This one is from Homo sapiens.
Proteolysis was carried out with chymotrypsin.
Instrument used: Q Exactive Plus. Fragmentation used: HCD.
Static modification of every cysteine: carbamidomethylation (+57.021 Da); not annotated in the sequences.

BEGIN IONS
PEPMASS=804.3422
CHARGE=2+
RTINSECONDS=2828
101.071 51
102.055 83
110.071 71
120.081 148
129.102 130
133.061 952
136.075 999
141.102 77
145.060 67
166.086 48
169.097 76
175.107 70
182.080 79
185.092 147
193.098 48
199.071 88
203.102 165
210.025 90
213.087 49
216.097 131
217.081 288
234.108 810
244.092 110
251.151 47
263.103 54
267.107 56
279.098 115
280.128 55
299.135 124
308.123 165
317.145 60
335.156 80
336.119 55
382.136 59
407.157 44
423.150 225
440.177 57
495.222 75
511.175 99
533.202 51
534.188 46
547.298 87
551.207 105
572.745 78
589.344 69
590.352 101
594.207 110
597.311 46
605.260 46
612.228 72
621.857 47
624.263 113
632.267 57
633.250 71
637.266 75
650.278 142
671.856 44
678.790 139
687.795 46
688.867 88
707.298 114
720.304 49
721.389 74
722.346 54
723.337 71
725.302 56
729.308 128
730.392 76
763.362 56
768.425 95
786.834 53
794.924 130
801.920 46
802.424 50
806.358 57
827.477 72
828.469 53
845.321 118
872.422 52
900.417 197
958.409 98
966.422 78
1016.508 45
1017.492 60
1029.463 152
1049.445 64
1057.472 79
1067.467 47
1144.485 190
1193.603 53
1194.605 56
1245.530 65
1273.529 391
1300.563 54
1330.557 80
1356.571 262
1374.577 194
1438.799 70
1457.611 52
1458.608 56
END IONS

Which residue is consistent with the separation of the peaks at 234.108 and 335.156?
The difference is 101.048, which corresponds to threonine (T), residue mass 101.048.

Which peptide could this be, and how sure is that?
SGYDQVLHEDETTN
Reliability: near certain

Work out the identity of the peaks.
- 133.061: y1
- 234.108: y2
- 335.156: y3
- 845.321: y7
- 958.409: y8
- 1057.472: y9
- 1300.563: y11
- 145.060: b2
- 308.123: b3
- 423.150: b4
- 551.207: b5
- 650.278: b6
- 763.362: b7
- 900.417: b8
- 1029.463: b9
- 1144.485: b10
- 572.745: b10 2+
- 1273.529: b11
- 637.266: b11 2+
- 1374.577: b12
- 687.795: b12 2+
- 216.097: y2-H2O
- 217.081: y2-NH3
- 317.145: y3-H2O
- 533.202: b5-H2O
- 534.188: b5-NH3
- 632.267: b6-H2O
- 633.250: b6-NH3
- 1356.571: b12-H2O
- 678.790: b12-H2O 2+
- 1457.611: b13-H2O
- 1458.608: b13-NH3
- 729.308: b13-H2O 2+
- 280.128: a3
- 872.422: a8
- 1245.530: a11
- 175.107: internal TT-CO
- 185.092: internal TT-H2O
- 203.102: internal TT
- 244.092: internal DQ
- 251.151: internal LH
- 267.107: internal HE
- 279.098: internal YD
- 336.119: internal GYD
- 382.136: internal HED
- 407.157: internal YDQ
- 495.222: internal LHED
- 511.175: internal HEDE
- 101.071: imm. Q
- 102.055: imm. E
- 110.071: imm. H
- 136.075: imm. Y

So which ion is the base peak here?
For m/z 136.075, the assignment is imm. Y: the immonium ion of tyrosine.

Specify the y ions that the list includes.
y1, y2, y3, y7, y8, y9 and y11.

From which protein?
Guanine nucleotide-binding protein G(o) subunit alpha (GNAO1, P09471), residues 229 to 242.